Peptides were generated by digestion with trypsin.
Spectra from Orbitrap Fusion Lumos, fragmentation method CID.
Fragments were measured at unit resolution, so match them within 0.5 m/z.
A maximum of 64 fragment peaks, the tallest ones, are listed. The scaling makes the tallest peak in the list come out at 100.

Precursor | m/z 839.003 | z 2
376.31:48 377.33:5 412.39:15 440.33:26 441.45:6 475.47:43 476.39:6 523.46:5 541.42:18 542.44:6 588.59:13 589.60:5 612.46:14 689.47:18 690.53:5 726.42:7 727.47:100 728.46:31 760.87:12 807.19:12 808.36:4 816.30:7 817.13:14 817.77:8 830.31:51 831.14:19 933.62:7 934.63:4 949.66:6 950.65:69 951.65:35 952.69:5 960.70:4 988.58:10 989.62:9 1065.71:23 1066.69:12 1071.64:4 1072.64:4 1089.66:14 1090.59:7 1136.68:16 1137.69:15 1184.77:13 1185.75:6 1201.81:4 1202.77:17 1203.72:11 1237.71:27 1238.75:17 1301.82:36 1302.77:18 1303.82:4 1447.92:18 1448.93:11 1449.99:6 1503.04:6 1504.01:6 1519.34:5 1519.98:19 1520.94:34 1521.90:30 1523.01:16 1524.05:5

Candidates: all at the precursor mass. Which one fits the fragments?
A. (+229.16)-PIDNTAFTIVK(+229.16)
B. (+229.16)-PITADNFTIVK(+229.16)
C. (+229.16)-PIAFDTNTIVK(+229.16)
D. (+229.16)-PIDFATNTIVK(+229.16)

The answer is (+229.16)-PITADNFTIVK(+229.16), option B. Matched b and y fragment ions: 10 for A, 16 for B, 10 for C and 10 for D.

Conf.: 0.99
Peaks accounted for: 376.31 y1, 475.47 y2, 588.59 y3, 689.47 y4, 950.65 y6, 1065.71 y7, 1136.68 y8, 1237.71 y9, 440.33 b2, 541.42 b3, 612.46 b4, 727.47 b5, 988.58 b7, 1089.66 b8, 1202.77 b9, 1301.82 b10, 933.62 y6-NH3, 523.46 b3-H2O, 1071.64 b8-H2O, 1184.77 b9-H2O, 412.39 a2, 830.31 precursor-H2O^2+, 377.33 y1 isotope, 441.45 b2 isotope, 476.39 y2 isotope, 542.44 b3 isotope, 589.60 y3 isotope, 690.53 y4 isotope, 728.46 b5 isotope, 934.63 y6-NH3 isotope, 951.65 y6 isotope, 1066.69 y7 isotope, 1090.59 b8 isotope, 1203.72 b9 isotope, 1238.75 y9 isotope, 1302.77 b10 isotope